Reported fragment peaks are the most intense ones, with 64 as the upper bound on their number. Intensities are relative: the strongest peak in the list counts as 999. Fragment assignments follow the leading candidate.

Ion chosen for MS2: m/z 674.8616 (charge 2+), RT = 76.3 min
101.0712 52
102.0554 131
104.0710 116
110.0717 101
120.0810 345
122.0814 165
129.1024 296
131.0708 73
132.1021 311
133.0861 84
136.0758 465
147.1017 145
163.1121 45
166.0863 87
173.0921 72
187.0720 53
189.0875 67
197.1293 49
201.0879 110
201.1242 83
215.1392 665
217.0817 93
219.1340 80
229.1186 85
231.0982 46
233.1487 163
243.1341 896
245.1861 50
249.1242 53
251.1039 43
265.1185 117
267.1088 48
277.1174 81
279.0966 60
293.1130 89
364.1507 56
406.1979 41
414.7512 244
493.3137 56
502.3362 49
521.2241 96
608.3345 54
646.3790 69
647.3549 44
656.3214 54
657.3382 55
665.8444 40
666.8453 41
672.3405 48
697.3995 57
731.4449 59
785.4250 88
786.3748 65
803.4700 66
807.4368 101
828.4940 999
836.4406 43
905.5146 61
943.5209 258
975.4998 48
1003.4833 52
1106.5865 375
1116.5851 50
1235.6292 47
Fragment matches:
  132.10 y1
  233.15 y2
  502.34 y4
  731.44 y6
  828.49 y7
  414.75 y7(2+)
  943.52 y8
  1106.59 y9
  1235.63 y10
  243.13 b2
  406.20 b3
  521.22 b4
  1003.48 b8
  215.14 a2
  251.10 int(YD-CO)
  265.12 int(EY-CO)
  279.10 int(YD)
  293.11 int(EY)
  697.40 int(PTQRIT)
  101.07 immonium Q
  102.06 immonium E
  136.08 immonium Y
Matches:
* LEYDPTQRITL | very strong
Mods: none; Monoisotopic mass: 1347.7034 Da; Bonds covered: 9 of 10; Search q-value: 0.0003; Protein's organism: Homo sapiens; Residues the ladder does not order: T6-Q7

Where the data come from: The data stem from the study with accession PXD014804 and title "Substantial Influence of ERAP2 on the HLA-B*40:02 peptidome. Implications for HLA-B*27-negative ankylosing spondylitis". The sample was sourced from Homo sapiens. Conditions of this sample: strain: HMy2.C1R transfected with HLA-B*40:02; material: B lymphoblastoid cells; extract: HLA class I-bound peptides (W6/32 immunoaffinity, acid elution). Digestion enzyme: none used. How were the spectra acquired? On Q Exactive, using HCD.